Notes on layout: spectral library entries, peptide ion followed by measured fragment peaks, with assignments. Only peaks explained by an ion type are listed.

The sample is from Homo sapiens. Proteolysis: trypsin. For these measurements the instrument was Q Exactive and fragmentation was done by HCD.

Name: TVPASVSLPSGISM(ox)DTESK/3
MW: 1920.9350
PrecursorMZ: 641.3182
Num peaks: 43
102.055 17 imm(E)
104.053 4 imm(M)
129.102 40 y1-H2O
130.086 12 y1-NH3
147.113 22 y1
173.128 100 a2
201.123 33 b2
224.103 10 internal PSG-H2O
234.144 15 y2
238.118 20 internal PAS-H2O
240.134 5 internal ASV-H2O
242.113 9 internal PSG
256.129 22 internal PAS
258.144 5 internal ASV
280.165 5 b3-H2O
345.176 6 y3-H2O
351.201 10 b4-H2O
355.197 16 internal VPAS
369.212 6 b4
407.168 5 y7^2
438.234 4 b5-H2O
442.229 14 internal PASVS
464.235 9 y4
527.316 5 a6
537.304 20 b6-H2O
552.260 5 y11-CH4SO^2
555.313 12 b6
575.262 5 y11-H2O^2
579.258 10 y5
584.261 15 y11^2
662.298 5 y6-CH4SO
726.293 7 y6
749.326 18 y7-CH4SO
813.328 39 y7
861.406 4 y17^2
862.407 8 y8-CH4SO
919.432 9 y9-CH4SO
983.431 13 y9
1006.465 8 y10-CH4SO
1070.461 15 y10
1103.519 19 y11-CH4SO
1149.503 6 y11-H2O
1167.519 24 y11
ID confidence: 99%